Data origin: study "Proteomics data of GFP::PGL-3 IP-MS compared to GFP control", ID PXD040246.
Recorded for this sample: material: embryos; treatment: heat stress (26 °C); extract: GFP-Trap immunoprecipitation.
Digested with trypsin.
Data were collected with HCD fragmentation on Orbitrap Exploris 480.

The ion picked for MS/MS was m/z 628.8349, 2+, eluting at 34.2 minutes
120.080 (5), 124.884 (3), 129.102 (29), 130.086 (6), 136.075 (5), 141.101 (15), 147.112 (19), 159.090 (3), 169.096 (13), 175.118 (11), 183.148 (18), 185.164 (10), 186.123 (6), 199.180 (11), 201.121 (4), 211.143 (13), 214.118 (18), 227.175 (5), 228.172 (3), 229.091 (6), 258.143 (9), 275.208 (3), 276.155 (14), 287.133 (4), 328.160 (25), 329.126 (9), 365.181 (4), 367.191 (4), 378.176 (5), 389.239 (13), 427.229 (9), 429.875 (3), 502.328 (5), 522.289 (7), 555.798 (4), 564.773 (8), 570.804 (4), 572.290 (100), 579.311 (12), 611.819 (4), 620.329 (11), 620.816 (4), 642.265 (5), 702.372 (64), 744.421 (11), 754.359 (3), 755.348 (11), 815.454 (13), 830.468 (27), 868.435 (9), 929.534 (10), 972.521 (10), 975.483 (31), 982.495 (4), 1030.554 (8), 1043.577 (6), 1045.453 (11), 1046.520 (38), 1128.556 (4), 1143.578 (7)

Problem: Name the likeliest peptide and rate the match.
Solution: LPAC[+57.0215]ANQILEK - very high

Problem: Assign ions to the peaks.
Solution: 129.102 = y1-H2O; 130.086 = y1-NH3; 141.101 = int(PA-CO); 147.112 = y1; 169.096 = int(PA); 183.148 = a2; 199.180 = int(IL-CO); 211.143 = b2; 227.175 = int(IL); 258.143 = y2-H2O; 276.155 = y2; 329.126 = int(PAC[+57.0215]); 389.239 = y3; 427.229 = int(ANQI); 502.328 = y4; 572.290 = y10 2+; 620.329 = precursor-NH3 2+; 642.265 = int(PAC[+57.0215]ANQ); 744.421 = y6; 755.348 = b7; 815.454 = y7; 868.435 = b8; 975.483 = y8; 1046.520 = y9; 1143.578 = y10

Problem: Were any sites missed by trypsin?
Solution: None present.

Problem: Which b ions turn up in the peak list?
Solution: b2, b7 and b8.